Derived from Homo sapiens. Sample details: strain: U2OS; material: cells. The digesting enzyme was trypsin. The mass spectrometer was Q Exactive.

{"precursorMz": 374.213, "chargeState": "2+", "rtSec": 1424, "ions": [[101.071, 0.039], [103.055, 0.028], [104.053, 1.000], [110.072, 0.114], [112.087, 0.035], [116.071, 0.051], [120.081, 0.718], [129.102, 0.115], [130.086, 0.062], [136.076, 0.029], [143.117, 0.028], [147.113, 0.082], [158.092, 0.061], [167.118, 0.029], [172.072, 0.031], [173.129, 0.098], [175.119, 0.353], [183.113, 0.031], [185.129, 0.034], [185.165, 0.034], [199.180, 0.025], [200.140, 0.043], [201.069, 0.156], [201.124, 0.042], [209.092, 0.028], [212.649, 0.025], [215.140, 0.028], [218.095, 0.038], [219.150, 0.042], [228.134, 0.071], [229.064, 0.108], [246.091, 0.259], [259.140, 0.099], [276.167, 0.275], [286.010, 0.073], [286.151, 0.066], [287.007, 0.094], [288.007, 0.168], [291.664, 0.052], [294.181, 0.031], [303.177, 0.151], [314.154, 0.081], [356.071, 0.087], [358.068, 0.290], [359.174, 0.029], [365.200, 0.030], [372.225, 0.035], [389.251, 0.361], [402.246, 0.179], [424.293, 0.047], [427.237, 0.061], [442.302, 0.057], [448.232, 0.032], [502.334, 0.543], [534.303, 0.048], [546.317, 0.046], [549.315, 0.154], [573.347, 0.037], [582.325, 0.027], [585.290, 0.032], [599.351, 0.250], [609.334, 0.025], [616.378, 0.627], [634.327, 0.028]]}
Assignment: MAVGKNK (65%)
Observed mass: 746.411 Da
Fragment ions: y1 (147.11); y3 (389.25); y6 (616.38); b4 (359.17); y1-H2O (129.10); y1-NH3 (130.09); y3-NH3 (372.23); y6-NH3 (599.35); int. AVG (228.13); immonium M (104.05)
Probable second peptide in the scan: KVITMFVQR, charge 3, m/z 374.55; its peaks: y1 (175.12); y2 (303.18); y3 (402.25); b4 (442.30); y4 (549.32); b5 (573.35)